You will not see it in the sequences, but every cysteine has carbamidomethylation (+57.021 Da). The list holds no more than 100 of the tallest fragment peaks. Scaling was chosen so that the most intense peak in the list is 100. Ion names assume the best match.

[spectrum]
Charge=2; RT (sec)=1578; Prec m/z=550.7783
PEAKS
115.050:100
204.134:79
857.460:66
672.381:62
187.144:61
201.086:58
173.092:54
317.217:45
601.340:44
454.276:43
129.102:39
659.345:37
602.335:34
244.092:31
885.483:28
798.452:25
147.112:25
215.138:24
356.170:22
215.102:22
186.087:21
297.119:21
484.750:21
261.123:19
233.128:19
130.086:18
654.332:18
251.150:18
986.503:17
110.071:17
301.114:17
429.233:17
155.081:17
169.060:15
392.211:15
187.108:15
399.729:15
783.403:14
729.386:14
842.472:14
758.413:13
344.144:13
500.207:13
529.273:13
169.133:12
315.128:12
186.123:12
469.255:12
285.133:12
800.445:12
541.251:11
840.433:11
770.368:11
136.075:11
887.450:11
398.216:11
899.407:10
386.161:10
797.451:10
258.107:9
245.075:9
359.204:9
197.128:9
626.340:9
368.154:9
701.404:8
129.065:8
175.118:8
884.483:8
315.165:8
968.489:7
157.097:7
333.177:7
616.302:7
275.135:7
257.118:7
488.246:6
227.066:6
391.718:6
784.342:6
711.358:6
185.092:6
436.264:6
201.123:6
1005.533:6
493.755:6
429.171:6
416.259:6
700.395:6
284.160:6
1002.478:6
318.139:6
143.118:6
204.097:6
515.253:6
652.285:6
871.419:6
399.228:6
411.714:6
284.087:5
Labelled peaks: 147.112: y1 +K, 204.134: y2 +G, 317.217: y3 +L, 454.276: y4 +H, 601.340: y5 +F, 672.381: y6 +A, 800.445: y7 +Q, 857.460: y8 +G, 429.233: y8++, 986.503: y9 +E, 493.755: y9++, 115.050: b1 +(carb)-A, 244.092: b2 +E, 301.114: b3 +G, 429.171: b4 +Q, 500.207: b5 +A, 784.342: b7 +FH, 129.102: y1-H2O, 130.086: y1-NH3, 186.123: y2-H2O, 187.108: y2-NH3, 436.264: y4-H2O, 392.211: y7-NH3++, 840.433: y8-NH3, 968.489: y9-H2O, 484.750: y9-H2O++, 186.087: int(GQ), 251.150: int(HL), 285.133: int(FH), 297.119: int(EGQ-H2O), 315.128: int(EGQ), 356.170: int(AFH), 398.216: int(FHL), 469.255: int(AFHL), 110.071: H immonium
Rank 1: (carb)-AEGQAFHLGK [very strong]
Modifications: carbamylation on the N-terminus
Molecular formula: C48H73N15O15
Precursor mass error: +0.9 ppm
Share of listed intensity explained: 51%
Backbone bonds with an ion: 9 of 9
Species: Homo sapiens
Precursor neutral mass: 1099.542 Da
Residues the ladder does not order: none

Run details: The biological source of the sample is Homo sapiens. Conditions of this sample: material: urine; clinical group: healthy; extract: protein fraction (ultrafiltration retentate, digested); fraction: fraction 3-5; method: LC-MS/MS, Q Exactive. Note that fragmentation was by HCD.